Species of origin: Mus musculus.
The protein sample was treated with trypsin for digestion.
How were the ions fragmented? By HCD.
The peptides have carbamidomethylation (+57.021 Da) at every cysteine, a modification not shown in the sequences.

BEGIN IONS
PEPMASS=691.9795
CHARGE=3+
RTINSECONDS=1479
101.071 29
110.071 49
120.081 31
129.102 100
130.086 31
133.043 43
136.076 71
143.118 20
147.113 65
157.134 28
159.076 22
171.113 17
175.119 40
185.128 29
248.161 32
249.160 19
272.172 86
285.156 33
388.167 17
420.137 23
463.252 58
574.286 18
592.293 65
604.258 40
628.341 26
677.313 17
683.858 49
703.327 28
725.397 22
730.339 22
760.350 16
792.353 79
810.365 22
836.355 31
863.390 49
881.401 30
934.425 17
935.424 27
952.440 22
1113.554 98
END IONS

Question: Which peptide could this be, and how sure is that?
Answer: LACCVVGTSSSAAW(+31.99)ESQTK (0.90)

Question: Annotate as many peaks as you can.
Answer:
101.071	immonium Q
129.102	y1-H2O
130.086	y1-NH3
133.043	immonium C(cam)
147.113	y1
157.134	a2
159.076	int GT
185.128	b2
248.161	y2
420.137	int CCV
463.252	y4
574.286	y5-H2O
592.293	y5
604.258	b5
703.327	b6
760.350	b7
792.353	y6-H2O
810.365	y6
863.390	y7-H2O
881.401	y7
934.425	y8-H2O
952.440	y8

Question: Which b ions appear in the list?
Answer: b2, b5, b6 and b7.

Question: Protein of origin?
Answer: Extracellular superoxide dismutase [Cu-Zn] (Sod3, O09164), residues 219 to 237.

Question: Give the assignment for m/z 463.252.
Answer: The peak at m/z 463.252 is y4: the last 4 residues (SQTK), charge 1+.